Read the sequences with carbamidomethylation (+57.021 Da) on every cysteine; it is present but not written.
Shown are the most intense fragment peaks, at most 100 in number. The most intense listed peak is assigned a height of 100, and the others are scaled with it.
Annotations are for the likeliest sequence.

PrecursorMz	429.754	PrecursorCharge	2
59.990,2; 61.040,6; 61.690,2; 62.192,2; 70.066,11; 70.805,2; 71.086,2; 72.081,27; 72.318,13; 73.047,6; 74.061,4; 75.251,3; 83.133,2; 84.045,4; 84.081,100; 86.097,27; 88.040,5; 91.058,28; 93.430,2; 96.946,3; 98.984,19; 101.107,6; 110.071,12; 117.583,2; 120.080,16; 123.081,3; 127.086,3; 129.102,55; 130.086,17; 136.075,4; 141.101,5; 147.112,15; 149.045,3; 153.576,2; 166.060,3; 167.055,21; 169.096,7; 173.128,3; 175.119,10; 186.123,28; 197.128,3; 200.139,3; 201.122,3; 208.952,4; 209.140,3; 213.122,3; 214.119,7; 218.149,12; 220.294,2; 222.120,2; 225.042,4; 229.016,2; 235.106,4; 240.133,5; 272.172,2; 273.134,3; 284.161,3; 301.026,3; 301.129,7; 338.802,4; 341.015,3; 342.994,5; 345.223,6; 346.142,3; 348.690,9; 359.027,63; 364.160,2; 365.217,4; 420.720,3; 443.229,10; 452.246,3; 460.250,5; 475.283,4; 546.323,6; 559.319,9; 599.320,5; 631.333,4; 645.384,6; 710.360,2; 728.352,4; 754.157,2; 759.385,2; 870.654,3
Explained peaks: 147.11 (y1 +K) | 218.15 (y2 +A) | 475.28 (y5 +GSL) | 546.32 (y6 +A) | 645.38 (y7 +V) | 214.12 (b2 +NV) | 129.10 (y1-H2O) | 130.09 (y1-NH3) | 200.14 (y2-H2O) | 201.12 (y2-NH3) | 186.12 (a2) | 72.08 (Imm-V) | 84.08 (Imm-K-NH3) | 86.10 (Imm-L/I) | 101.11 (Imm-K)
Ranking:
1. NVVAGSLAK (prob. 99%)
Molecular formula: C37H67N11O12
From protein: Phosphoribosylaminoimidazole-succinocarboxamide synthase (purC, A0A0K2G9W0)
Organism: Nitrospira moscoviensis
Stretches of unproven order: N1-V2, G5-L7

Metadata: Species sampled: Nitrospira moscoviensis. Conditions of this sample: run type: fraction series; strain: M-1; genome: NZ_CP011801.1; material: cells; medium: NOB mineral salts medium with nitrite; setting: membrane bioreactor, steady state; extract: soluble protein fraction, high pH reversed-phase fractionated; fraction: high pH fraction 8. The peptides come from proteins digested with trypsin. Spectrometer: Q Exactive.